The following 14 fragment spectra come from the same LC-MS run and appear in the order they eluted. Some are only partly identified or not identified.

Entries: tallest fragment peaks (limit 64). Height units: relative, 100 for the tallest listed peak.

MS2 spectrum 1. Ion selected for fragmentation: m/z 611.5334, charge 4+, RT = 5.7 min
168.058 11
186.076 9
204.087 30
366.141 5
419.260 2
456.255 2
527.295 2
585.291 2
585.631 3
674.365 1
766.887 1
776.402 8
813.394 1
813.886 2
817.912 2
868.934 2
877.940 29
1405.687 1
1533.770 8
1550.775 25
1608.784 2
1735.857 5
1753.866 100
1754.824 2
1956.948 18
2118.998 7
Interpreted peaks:
419.260  y4
456.255  b4
527.295  b5 +A
674.365  b6 +F
186.076  HexNAc-H2O
204.087  HexNAc
366.141  HexHexNAc
585.291  Y1 3+
1550.775  Y0
1753.866  Y1
1956.948  Y2
2118.998  Y3
585.631  Y1 3+ 13C
Shortlist: {"RIGEAFGN[+892.3172]GTEGSKK": "90%"}
Chemical formula: C99H163N23O48; Precursor error: +1.0 ppm; Bond coverage: 4 of 14; Taxon: Sordaria macrospora

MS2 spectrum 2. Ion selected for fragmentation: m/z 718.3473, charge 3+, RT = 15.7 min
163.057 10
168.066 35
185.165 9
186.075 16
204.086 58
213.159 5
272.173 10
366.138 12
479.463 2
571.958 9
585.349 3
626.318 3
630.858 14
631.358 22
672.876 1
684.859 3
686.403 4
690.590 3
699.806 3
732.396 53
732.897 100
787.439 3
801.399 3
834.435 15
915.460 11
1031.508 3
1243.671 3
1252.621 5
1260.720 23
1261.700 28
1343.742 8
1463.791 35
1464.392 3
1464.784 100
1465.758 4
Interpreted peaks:
272.173  y2 +PR
585.349  y5 +GQK
686.403  y6 +T
787.439  y7 +T
213.159  b2 +VL
1031.508  y9-NH3
185.165  a2
168.066  HexNAc-2H2O
186.075  HexNAc-H2O
204.086  HexNAc
366.138  HexHexNAc
630.858  Y0 2+
732.396  Y1 2+
1260.720  Y0
1463.791  Y1
Shortlist: {"VLFN[+892.3172]TTGQKPR": "90%"}
Chemical formula: C90H149N19O41; Precursor error: +2.0 ppm; Bond coverage: 5 of 10; Taxon: Sordaria macrospora

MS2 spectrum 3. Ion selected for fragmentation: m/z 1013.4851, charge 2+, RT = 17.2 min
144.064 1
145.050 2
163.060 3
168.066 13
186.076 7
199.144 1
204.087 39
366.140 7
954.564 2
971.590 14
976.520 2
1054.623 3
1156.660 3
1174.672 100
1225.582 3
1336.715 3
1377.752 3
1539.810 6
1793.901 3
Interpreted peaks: nothing assigned
Shortlist: none found

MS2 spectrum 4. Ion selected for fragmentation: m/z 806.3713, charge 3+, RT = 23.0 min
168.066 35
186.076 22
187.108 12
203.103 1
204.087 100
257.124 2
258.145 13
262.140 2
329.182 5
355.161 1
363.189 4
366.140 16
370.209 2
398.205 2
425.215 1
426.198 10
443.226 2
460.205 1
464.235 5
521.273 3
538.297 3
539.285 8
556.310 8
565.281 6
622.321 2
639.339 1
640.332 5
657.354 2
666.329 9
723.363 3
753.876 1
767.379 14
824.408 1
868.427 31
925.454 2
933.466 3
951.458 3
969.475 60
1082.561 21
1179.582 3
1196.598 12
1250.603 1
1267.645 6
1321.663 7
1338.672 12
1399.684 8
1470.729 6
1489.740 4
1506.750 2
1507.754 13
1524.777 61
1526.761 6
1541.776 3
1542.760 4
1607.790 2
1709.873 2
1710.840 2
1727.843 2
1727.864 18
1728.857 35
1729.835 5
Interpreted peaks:
262.140  y2 +DK
363.189  y3 +T
464.235  y4 +T
565.281  y5 +T
666.329  y6 +T
767.379  y7 +T
868.427  y8 +T
969.475  y9 +T
1082.561  y10 +L
1196.598  y11 +N
1267.645  y12 +A
1338.672  y13 +A
187.108  b2 +SV
258.145  b3 +A
329.182  b4 +A
443.226  b5 +N
556.310  b6 +L
657.354  b7 +T
951.458  y9-H2O
1179.582  y11-NH3
1250.603  y12-NH3
1321.663  y13-NH3
425.215  b5-H2O
426.198  b5-NH3
538.297  b6-H2O
539.285  b6-NH3
639.339  b7-H2O
640.332  b7-NH3
168.066  HexNAc-2H2O
186.076  HexNAc-H2O
204.087  HexNAc
366.140  HexHexNAc
1524.777  Y0
1727.864  Y1
203.103  internal TT
257.124  internal AAN
370.209  internal AANL
1728.857  Y1 13C
Shortlist: {"SVAAN[+892.3172]LTTTTTTTDK": "90%"}
Chemical formula: C96H165N19O52; Precursor error: +2.9 ppm; Bond coverage: 12 of 14; Taxon: Sordaria macrospora

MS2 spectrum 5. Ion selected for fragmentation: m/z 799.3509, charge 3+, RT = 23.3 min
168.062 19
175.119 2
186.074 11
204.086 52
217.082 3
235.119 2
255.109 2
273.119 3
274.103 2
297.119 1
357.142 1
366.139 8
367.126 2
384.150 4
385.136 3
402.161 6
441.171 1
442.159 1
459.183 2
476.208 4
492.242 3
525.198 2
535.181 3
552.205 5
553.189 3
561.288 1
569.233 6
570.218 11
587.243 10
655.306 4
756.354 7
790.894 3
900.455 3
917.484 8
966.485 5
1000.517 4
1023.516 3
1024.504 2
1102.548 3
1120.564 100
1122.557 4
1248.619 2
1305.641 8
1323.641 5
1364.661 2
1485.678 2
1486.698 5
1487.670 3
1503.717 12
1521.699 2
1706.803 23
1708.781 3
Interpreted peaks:
175.119  y1 +R
917.484  y8
273.119  b3 +ANS
402.161  b4 +E
459.183  b5 +G
587.243  b6 +Q
900.455  y8-NH3
255.109  b3-H2O
384.150  b4-H2O
385.136  b4-NH3
441.171  b5-H2O
442.159  b5-NH3
569.233  b6-H2O
570.218  b6-NH3
186.074  HexNAc-H2O
204.086  HexNAc
366.139  HexHexNAc
1503.717  Y0
1706.803  Y1
217.082  internal SE
274.103  internal SEG
492.242  internal LTYN
Shortlist: {"ANSEGQPGPLTYN[+892.3172]R": "90%"}
Chemical formula: C97H154N22O48; Precursor error: +1.0 ppm; Bond coverage: 5 of 13; Taxon: Sordaria macrospora

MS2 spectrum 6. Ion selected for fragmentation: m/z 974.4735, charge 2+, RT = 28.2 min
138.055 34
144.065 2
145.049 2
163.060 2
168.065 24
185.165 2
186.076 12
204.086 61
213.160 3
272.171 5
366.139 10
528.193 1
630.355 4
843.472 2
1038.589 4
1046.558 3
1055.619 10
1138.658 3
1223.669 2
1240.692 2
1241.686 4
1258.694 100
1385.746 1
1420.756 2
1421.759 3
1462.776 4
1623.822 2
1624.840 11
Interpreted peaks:
272.171  y2 +PR
630.355  y6
843.472  y8 +VN
213.160  b2 +LV
185.165  a2
138.055  HexNAc fragment
144.065  HexNAc fragment
168.065  HexNAc-2H2O
186.076  HexNAc-H2O
204.086  HexNAc
366.139  HexHexNAc
528.193  Hex2HexNAc
1055.619  Y0
1258.694  Y1
1623.822  Y3
Shortlist: {"LVVN[+892.3172]GTTVPR": "90%"}
Chemical formula: C80H138N16O39; Precursor error: +0.9 ppm; Bond coverage: 3 of 9; Taxon: Sordaria macrospora

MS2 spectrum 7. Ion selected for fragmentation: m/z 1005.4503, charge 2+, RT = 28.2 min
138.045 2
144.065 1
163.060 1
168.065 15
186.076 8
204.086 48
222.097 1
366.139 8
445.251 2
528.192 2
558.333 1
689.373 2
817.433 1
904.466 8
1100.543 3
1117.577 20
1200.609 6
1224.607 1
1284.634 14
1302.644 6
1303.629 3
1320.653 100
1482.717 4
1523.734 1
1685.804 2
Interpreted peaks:
445.251  y4
558.333  y5 +I
689.373  y6 +M
817.433  y7 +Q
904.466  y8 +S
144.065  HexNAc fragment
168.065  HexNAc-2H2O
186.076  HexNAc-H2O
204.086  HexNAc
366.139  HexHexNAc
528.192  Hex2HexNAc
1117.577  Y0
1320.653  Y1
1523.734  Y2
1685.804  Y3
Shortlist: {"N[+892.3172]VSQMIAQAR": "90%"}
Chemical formula: C79H136N18O40S; Precursor error: -1.1 ppm; Bond coverage: 5 of 9; Taxon: Sordaria macrospora

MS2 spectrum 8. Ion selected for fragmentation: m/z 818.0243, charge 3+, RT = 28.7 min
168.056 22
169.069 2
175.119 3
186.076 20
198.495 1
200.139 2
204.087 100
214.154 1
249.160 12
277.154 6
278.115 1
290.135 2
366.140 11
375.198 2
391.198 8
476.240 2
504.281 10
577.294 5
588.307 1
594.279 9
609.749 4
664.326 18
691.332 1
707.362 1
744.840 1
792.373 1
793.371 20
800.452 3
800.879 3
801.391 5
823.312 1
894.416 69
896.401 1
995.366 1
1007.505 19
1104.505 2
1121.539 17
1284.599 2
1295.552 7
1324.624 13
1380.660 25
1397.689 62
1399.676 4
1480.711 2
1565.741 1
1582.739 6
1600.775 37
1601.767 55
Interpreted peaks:
175.119  y1 +R
375.198  y3 +AE
577.294  y5 +TT
664.326  y6 +S
793.371  y7 +E
894.416  y8 +T
1007.505  y9 +I
1121.539  y10 +N
1284.599  y11 +Y
277.154  b2 +IY
391.198  b3 +N
504.281  b4 +I
588.307  b5-NH3
249.160  a2
186.076  HexNAc-H2O
204.087  HexNAc
366.140  HexHexNAc
1397.689  Y0
1600.775  Y1
278.115  internal YN
290.135  internal STT
1601.767  Y1 13C
Shortlist: {"IYN[+1054.3700]ITESTTAER": "90%"}
Chemical formula: C99H162N18O53; Precursor error: -1.0 ppm; Bond coverage: 9 of 11; Taxon: Sordaria macrospora

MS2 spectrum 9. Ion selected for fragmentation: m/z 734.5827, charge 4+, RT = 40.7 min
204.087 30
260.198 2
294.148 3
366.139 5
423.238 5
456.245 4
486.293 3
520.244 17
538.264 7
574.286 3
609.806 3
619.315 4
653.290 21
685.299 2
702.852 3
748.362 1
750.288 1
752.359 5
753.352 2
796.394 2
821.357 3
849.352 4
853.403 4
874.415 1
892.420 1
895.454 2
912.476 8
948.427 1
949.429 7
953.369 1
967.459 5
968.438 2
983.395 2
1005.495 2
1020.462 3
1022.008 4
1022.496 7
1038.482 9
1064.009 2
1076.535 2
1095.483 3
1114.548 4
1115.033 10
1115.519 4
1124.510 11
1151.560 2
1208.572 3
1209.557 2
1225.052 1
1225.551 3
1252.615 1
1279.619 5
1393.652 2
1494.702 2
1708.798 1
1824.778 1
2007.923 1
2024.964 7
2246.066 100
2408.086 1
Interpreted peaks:
423.238  y3 +TFR
538.264  y4 +D
653.290  y5 +D
752.359  y6 +V
853.403  y7 +T
967.459  y8 +N
1038.482  y9 +A
1151.560  y10 +L
1252.615  y11 +T
1494.702  y13 +NQ
892.420  b8
1005.495  b9 +L
1076.535  b10 +A
520.244  y4-H2O
949.429  y8-H2O
1020.462  y9-H2O
874.415  b8-H2O
204.087  HexNAc
366.139  HexHexNAc
1022.008  Y0 2+
2246.066  Y1
Shortlist: {"SRFASN[+892.3172]QTLANTVDDTFR": "90%"}
Chemical formula: C120H191N29O56; Precursor error: +0.9 ppm; Bond coverage: 10 of 17; Taxon: Sordaria macrospora

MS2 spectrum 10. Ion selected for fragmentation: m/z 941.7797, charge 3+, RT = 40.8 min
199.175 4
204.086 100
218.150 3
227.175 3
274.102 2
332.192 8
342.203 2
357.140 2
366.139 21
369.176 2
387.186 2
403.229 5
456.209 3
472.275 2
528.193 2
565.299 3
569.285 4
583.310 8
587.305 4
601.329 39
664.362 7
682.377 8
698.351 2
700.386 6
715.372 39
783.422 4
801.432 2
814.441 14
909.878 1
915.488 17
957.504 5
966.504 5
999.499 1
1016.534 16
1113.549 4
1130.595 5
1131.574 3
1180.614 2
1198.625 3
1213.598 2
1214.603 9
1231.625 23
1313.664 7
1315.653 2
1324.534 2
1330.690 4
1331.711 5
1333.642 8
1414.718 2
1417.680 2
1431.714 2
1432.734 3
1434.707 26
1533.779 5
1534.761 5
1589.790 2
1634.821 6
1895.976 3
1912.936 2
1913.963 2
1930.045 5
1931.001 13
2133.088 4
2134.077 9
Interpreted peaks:
218.150  y2 +AK
332.192  y3 +N
403.229  y4 +A
715.372  y7 +NPT
814.441  y8 +V
1130.595  y11 +NTT
1231.625  y12 +T
1589.790  y16
227.175  b2 +LL
342.203  b3 +D
700.386  b7
801.432  b8 +T
915.488  b9 +N
1016.534  b10 +T
1330.690  b13 +TVN
698.351  y7-NH3
1113.549  y11-NH3
1213.598  y12-H2O
1214.603  y12-NH3
1414.718  y14-NH3
583.310  b6-H2O
682.377  b7-H2O
783.422  b8-H2O
999.499  b10-NH3
1198.625  b12-H2O
1313.664  b13-NH3
204.086  HexNAc
366.139  HexHexNAc
528.193  Hex2HexNAc
1931.001  Y0
2134.077  Y1
274.102  internal DGT
387.186  internal LDGT
Shortlist: {"LLDGTTVTN[+892.3172]TTVNPTANAK": "90%"}
Chemical formula: C115H195N25O56; Precursor error: -0.2 ppm; Bond coverage: 12 of 18; Taxon: Sordaria macrospora

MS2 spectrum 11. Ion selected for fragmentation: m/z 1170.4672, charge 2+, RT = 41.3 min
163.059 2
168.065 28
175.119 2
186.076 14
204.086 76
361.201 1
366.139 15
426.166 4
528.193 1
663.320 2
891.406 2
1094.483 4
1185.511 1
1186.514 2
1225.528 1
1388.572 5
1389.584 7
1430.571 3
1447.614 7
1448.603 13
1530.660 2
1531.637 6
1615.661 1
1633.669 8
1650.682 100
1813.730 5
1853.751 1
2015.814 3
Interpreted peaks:
175.119  y1 +R
361.201  y2 +W
663.320  y5 +STN
891.406  y8 +GGN
1185.511  y10 +YM
426.166  b3 +FDY
168.065  HexNAc-2H2O
186.076  HexNAc-H2O
204.086  HexNAc
366.139  HexHexNAc
528.193  Hex2HexNAc
1447.614  Y0
1650.682  Y1
1853.751  Y2
2015.814  Y3
1186.514  y10 13C
Shortlist: {"FDYMGGN[+892.3172]STNWR": "90%"}
Chemical formula: C97H142N20O45S; Precursor error: +1.7 ppm; Bond coverage: 6 of 11; Taxon: Sordaria macrospora

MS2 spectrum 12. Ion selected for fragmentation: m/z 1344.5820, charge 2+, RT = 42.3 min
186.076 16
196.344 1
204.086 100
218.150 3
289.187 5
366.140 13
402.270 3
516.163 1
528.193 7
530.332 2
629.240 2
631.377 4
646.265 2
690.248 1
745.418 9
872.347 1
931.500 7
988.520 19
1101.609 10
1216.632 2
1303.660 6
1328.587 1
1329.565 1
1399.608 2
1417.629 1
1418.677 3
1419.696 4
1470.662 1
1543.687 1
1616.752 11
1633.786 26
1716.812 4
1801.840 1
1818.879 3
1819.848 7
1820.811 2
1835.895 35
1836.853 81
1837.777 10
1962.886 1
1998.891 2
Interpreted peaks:
218.150  y2 +AK
289.187  y3 +A
402.270  y4 +L
530.332  y5 +Q
631.377  y6 +T
745.418  y7 +N
931.500  y8 +W
988.520  y9 +G
1101.609  y10 +L
1216.632  y11 +D
1303.660  y12 +S
1418.677  y13 +D
646.265  b6
516.163  b5-NH3
629.240  b6-NH3
872.347  b8-NH3
1328.587  b12-NH3
1399.608  b13-NH3
1470.662  b14-NH3
186.076  HexNAc-H2O
204.086  HexNAc
366.140  HexHexNAc
528.193  Hex2HexNAc
1633.786  Y0
1836.853  Y1
Shortlist: {"TN[+1054.3700]DSDLGWNTQLAAK": "90%"}
Chemical formula: C109H174N22O56; Precursor error: +1.9 ppm; Bond coverage: 12 of 14; Taxon: Sordaria macrospora

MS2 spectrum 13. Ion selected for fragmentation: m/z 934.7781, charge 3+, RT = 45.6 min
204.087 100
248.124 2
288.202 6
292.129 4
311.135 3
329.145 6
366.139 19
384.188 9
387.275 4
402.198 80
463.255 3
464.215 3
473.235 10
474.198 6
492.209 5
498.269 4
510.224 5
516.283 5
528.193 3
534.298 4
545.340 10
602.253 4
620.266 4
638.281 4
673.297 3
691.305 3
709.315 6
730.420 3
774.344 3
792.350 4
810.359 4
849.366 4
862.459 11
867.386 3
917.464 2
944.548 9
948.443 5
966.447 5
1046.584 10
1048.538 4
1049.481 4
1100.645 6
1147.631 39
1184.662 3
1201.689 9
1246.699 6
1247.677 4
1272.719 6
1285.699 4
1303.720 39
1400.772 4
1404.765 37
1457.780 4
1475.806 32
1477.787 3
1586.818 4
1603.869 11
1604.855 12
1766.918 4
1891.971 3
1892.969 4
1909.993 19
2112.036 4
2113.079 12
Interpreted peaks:
288.202  y2 +IR
387.275  y3 +V
545.340  y5 +GT
730.420  y7 +AN
944.548  y9 +TL
1100.645  y11 +GV
1201.689  y12 +T
1272.719  y13 +A
1400.772  y14 +Q
510.224  b5
638.281  b6 +Q
709.315  b7 +A
810.359  b8 +T
867.386  b9 +G
966.447  b10 +V
1184.662  y12-NH3
329.145  b4-H2O
492.209  b5-H2O
620.266  b6-H2O
691.305  b7-H2O
792.350  b8-H2O
849.366  b9-H2O
948.443  b10-H2O
1049.481  b11-H2O
204.087  HexNAc
366.139  HexHexNAc
528.193  Hex2HexNAc
1909.993  Y0
2113.079  Y1
292.129  internal YQ
464.215  internal TYQA
Shortlist: {"ASSTYQATGVTLAN[+892.3172]GTVIR": "90%"}
Chemical formula: C115H192N26O54; Precursor error: +1.7 ppm; Bond coverage: 10 of 18; Taxon: Sordaria macrospora

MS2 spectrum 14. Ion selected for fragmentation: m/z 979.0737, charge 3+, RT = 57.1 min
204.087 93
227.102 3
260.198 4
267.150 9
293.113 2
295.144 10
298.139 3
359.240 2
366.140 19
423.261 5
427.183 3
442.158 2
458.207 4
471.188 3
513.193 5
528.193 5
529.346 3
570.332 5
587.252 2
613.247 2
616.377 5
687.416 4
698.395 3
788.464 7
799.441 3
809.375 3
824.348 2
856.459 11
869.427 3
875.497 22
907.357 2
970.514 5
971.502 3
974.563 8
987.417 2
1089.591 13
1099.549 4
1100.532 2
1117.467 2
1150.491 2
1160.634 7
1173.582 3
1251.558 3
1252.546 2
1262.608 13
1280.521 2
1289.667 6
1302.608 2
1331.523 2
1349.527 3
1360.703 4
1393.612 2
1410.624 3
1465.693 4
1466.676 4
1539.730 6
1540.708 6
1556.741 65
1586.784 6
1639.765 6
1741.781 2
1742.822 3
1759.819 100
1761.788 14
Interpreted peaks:
260.198  y2 +IK
423.261  y3 +Y
570.332  y4 +F
698.395  y5 +Q
799.441  y6 +T
856.459  y7 +G
970.514  y8 +N
1099.549  y9 +E
1262.608  y10 +Y
295.144  b2 +FF
458.207  b3 +Y
587.252  b4 +E
987.417  b8
1410.624  b11 +FYI
1117.467  b9-NH3
1280.521  b10-NH3
1393.612  b11-NH3
267.150  a2
204.087  HexNAc
366.140  HexHexNAc
528.193  Hex2HexNAc
1556.741  Y0
1759.819  Y1
293.113  internal YE
Shortlist: {"FFYEN[+1378.4757]GTQFYIK": "90%"}
Chemical formula: C129H187N17O60; Precursor error: -3.8 ppm; Bond coverage: 10 of 11; Taxon: Sordaria macrospora

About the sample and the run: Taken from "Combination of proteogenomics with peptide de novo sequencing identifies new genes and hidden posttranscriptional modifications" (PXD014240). Biological source: Sordaria macrospora. Sample details: strain: R19027 (wild type); genotype: wild type; genome: PRJNA391581; material: mycelium; time: 7 days; medium: BMM liquid medium; method: trypsin digestion, pH 8. Proteolysis: trypsin.